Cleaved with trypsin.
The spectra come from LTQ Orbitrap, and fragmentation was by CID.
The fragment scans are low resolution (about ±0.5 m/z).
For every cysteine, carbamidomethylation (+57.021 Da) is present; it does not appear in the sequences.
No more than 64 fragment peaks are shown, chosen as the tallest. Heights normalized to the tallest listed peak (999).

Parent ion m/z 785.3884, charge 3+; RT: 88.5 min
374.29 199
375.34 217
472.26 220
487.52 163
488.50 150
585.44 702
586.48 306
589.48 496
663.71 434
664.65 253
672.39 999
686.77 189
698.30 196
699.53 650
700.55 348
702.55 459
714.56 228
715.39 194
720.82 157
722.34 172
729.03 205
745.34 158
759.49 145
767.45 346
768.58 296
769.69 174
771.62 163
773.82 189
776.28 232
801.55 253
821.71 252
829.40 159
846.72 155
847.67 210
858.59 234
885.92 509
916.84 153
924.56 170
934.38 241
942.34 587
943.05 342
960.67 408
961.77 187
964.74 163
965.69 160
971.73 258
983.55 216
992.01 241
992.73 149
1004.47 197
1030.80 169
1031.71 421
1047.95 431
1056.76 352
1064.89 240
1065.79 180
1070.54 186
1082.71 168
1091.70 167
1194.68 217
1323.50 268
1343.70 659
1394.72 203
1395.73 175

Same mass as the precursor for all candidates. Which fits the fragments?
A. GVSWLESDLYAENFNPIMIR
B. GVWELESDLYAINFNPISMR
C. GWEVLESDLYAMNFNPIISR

GWEVLESDLYAMNFNPIISR, listed as C.

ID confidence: 99%
Fragment assignments: 375.34 = y3; 699.53 = y6; 846.72 = y7; 960.67 = y8; 1091.70 = y9; 663.71 = y11 2+; 942.34 = y16 2+; 472.26 = b4; 714.56 = b6; 801.55 = b7; 1394.72 = b12; 934.38 = b16 2+; 585.44 = y5 or b5; 700.55 = y6 M+1; 961.77 = y8 M+1; 1395.73 = b12 M+1